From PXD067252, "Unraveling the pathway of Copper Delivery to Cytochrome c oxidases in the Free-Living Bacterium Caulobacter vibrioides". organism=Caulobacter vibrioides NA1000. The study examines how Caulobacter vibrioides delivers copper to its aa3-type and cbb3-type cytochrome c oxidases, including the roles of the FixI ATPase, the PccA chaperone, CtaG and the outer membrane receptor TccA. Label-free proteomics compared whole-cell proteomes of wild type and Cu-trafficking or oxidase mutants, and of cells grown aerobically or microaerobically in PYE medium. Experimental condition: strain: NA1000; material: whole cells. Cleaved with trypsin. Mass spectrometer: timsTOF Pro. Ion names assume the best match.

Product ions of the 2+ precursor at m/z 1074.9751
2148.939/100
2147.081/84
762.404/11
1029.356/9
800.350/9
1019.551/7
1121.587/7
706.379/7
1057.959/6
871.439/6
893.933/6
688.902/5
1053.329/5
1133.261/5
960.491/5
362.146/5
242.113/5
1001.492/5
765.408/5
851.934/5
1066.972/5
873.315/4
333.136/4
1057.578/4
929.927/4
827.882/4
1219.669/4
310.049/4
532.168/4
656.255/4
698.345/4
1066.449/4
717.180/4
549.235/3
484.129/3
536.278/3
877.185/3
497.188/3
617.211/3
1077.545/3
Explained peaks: no ion series assigned
Interpretation: no peptide assigned
Observed mass: 2147.936 Da